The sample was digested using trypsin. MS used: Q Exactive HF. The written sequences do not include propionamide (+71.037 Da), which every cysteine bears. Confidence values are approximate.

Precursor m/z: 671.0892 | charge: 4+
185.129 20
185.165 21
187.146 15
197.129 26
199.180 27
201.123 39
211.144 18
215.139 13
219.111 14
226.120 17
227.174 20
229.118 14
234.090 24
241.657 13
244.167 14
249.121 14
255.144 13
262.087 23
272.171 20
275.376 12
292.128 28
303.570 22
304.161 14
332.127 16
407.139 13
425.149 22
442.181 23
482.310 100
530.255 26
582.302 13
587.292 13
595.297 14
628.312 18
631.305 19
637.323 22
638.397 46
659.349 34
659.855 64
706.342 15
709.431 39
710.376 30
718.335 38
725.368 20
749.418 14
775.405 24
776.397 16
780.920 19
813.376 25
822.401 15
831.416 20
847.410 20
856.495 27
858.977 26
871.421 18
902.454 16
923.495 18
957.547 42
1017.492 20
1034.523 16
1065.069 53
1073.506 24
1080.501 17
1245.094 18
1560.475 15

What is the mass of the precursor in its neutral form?
With 1.00728 as the proton mass, (m/z − 1.00728) × 4 = 2680.328 Da.

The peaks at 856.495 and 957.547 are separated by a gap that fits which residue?
The spacing of 101.052 matches threonine (T), whose residue mass is 101.048.

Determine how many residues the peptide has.
Number of residues: 24.

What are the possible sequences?
CSYQPSVEGVHMVHVTFAGVPIPR
Match confidence: confident

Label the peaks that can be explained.
482.310 y4
1065.069 y20++
638.397 y6
957.547 y9
709.431 y7
710.376 y20+++
856.495 y8
858.977 y16++
813.376 b14++
234.090 a2
262.087 b2
425.149 b3
272.171 y2
780.920 y14++
923.495 y17++
1245.094 b23-H2O++
255.144 y2-NH3
241.657 y4++
407.139 b3-H2O

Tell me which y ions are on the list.
y2, y4, y6, y7, y8, y9, y14, y16, y17 and y20.

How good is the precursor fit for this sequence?
Calc. m/z 671.0886, error +0.9 ppm.